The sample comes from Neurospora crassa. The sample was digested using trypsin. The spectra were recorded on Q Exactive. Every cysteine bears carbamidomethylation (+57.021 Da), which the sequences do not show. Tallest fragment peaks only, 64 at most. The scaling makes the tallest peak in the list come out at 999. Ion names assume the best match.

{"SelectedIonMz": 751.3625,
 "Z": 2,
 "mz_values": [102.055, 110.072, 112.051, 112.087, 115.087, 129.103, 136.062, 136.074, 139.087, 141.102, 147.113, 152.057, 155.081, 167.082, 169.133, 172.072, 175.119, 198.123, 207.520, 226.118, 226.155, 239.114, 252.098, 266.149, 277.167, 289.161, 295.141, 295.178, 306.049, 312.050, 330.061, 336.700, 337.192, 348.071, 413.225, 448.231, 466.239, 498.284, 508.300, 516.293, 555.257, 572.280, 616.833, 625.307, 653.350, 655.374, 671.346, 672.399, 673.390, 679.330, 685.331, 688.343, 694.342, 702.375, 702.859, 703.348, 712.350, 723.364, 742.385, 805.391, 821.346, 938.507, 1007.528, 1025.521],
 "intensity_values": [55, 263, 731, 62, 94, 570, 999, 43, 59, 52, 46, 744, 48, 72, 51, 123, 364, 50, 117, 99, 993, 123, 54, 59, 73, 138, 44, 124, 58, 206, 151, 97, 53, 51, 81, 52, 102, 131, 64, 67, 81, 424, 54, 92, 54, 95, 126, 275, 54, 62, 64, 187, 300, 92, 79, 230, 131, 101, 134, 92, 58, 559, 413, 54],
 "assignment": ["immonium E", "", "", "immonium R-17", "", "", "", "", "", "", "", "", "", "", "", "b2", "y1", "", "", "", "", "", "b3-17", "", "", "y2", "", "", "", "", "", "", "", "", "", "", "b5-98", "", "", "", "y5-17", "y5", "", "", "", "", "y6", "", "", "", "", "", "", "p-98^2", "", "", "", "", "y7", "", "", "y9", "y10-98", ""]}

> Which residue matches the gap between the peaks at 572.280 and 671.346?
The peaks are 99.066 apart, matching valine (V) with residue mass 99.068.

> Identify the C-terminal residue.
Arginine (R).

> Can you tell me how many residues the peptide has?
It contains 14 residues.

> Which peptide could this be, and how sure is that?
{"GNPKS(+79.97)PVAVPGENR": "99%"}

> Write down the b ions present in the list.
b2.

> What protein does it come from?
Folliculin-interacting protein N-terminal domain-containing protein (NCU07707, Q7S9J9), residues 865 to 878.